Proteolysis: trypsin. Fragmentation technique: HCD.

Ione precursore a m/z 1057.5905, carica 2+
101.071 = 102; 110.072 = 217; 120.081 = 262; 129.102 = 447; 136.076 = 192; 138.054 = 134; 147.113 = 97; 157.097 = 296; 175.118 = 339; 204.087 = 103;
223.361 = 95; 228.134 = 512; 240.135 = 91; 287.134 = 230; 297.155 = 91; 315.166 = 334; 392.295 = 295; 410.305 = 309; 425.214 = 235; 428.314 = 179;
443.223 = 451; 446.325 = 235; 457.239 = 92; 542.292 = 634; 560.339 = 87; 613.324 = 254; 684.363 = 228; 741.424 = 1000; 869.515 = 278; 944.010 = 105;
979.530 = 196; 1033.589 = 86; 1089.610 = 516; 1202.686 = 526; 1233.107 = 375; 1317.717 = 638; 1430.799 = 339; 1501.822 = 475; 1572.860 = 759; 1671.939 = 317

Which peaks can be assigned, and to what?
175.12: y1+ +R
741.42: y7+
869.52: y8+ +K
1089.61: y10+ +GY
1202.69: y11+ +L
1317.72: y12+ +D
1430.80: y13+ +L
1501.82: y14+ +A
1572.86: y15+ +A
1671.94: y16+ +V
944.01: y18++ +SQ
979.53: y19++ +A
157.10: b1+ +[+43.0058]-I
228.13: b2+ +A
315.17: b3+ +S
443.22: b4+ +Q
542.29: b5+ +V
613.32: b6+ +A
684.36: b7+ +A
297.16: b3-H2O+
425.21: b4-H2O+
129.10: a1+
287.13: int ASQ
101.07: Imm-Q
136.08: Imm-Y

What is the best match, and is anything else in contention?
[+43.0058]-IASQVAALDLGYKPGVEAIR, 90%

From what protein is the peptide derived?
NADH-ubiquinone oxidoreductase 75 kDa subunit, mitochondrial (NDUFS1, P28331), residues 519 to 538.

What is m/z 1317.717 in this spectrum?
The identity of the m/z 1317.717 peak is y12+: the last 12 residues (DLGYKPGVEAIR), charge 1+.

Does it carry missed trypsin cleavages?
No.